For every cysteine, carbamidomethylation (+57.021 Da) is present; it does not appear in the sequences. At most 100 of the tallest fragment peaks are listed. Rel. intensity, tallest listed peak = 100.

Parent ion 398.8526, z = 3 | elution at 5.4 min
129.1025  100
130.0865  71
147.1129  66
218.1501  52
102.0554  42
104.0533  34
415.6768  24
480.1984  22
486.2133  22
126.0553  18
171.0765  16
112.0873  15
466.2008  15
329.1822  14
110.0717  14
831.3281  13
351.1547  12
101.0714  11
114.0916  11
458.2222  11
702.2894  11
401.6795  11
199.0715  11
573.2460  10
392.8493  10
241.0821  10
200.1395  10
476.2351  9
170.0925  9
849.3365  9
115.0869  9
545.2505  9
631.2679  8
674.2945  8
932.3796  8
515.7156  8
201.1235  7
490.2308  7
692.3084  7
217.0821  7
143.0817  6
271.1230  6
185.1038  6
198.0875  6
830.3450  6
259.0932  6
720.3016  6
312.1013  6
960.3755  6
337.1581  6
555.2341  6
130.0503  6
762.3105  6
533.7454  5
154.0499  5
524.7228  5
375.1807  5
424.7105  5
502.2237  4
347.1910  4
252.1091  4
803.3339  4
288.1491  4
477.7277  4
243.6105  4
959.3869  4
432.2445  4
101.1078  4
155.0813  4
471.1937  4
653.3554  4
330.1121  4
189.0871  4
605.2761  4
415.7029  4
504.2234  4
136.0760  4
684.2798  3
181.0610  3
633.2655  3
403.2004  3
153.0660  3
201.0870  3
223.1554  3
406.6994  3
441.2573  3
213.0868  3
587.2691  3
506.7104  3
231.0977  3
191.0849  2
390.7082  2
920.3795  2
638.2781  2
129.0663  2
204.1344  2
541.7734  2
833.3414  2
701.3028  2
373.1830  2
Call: QSMRSEEEAK
How sure: secure, 99%
Competing matches: none in contention
PTMs: none; Molecular formula: C46H79N15O20S; Precursor mass error: +1.1 ppm; Explained intensity: 73%; Cleavages seen: 9 of 9; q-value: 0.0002; Source protein: Protein kinase C delta type (Prkcd, P28867); Protein positions: 129-138; Precursor neutral mass: 1193.536 Da
Fragment annotation: 147.11 -> y1; 218.15 -> y2; 347.19 -> y3; 476.24 -> y4; 605.28 -> y5; 692.31 -> y6; 424.71 -> y7++; 490.23 -> y8++; 533.75 -> y9++; 524.72 -> b9++; 129.10 -> y1-H2O; 130.09 -> y1-NH3; 200.14 -> y2-H2O; 201.12 -> y2-NH3; 329.18 -> y3-H2O; 458.22 -> y4-H2O; 587.27 -> y5-H2O; 674.29 -> y6-H2O; 415.70 -> y7-H2O++; 198.09 -> b2-H2O; 199.07 -> b2-NH3; 330.11 -> b3-NH3; 486.21 -> b4-NH3; 243.61 -> b4-NH3++; 573.25 -> b5-NH3; 701.30 -> b6-H2O; 702.29 -> b6-NH3; 351.15 -> b6-H2O++; 830.35 -> b7-H2O; 831.33 -> b7-NH3; 415.68 -> b7-H2O++; 959.39 -> b8-H2O; 960.38 -> b8-NH3; 480.20 -> b8-H2O++; 515.72 -> b9-H2O++; 101.07 -> a1; 392.85 -> prec-H2O+++; 189.09 -> internal SE-CO; 201.09 -> internal EA; 217.08 -> internal SE; 231.10 -> internal EE-CO; 241.08 -> internal EE-H2O; 259.09 -> internal EE; 288.15 -> internal MR; 373.18 -> internal RSE; 375.18 -> internal SMR; 502.22 -> internal RSEE; 504.22 -> internal MRSE; 101.11 -> immonium K; 102.06 -> immonium E; 104.05 -> immonium M; 112.09 -> immonium R-NH3

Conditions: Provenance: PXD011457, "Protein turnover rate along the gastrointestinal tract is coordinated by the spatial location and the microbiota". The sample material stems from Mus musculus. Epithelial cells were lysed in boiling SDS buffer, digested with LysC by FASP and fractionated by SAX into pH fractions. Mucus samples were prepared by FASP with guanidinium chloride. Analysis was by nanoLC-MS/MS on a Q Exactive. Experimental condition: treatment: germ-free. How were the ions fragmented? By HCD.